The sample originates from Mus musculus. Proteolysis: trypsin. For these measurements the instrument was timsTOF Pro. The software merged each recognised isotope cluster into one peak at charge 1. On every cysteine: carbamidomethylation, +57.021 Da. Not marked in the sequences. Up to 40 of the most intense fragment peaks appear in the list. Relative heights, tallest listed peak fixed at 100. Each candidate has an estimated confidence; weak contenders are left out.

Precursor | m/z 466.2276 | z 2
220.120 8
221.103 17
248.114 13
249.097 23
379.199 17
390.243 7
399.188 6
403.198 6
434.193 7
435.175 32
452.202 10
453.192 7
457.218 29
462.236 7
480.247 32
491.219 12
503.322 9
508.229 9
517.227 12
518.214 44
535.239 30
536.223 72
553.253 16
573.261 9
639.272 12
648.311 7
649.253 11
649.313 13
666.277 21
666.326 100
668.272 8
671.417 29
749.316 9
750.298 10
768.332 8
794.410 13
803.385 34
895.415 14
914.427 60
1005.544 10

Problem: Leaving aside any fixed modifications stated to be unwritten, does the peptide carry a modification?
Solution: No, nothing to report.

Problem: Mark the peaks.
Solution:
y3 379.199
y4 480.247
y5 666.326
y6 803.385
b3 452.202
b4 553.253
y4-H2O 462.236
y5-H2O 648.311
b2-H2O 248.114
b2-NH3 249.097
b3-H2O 434.193
b3-NH3 435.175
b4-H2O 535.239
b4-NH3 536.223
b5-H2O 666.277
p-H2O++ 457.218

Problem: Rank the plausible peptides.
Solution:
1. QHWTMTK, probability 0.99

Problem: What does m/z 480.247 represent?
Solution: m/z 480.247 = y4; the last 4 residues (TMTK), charge 1+.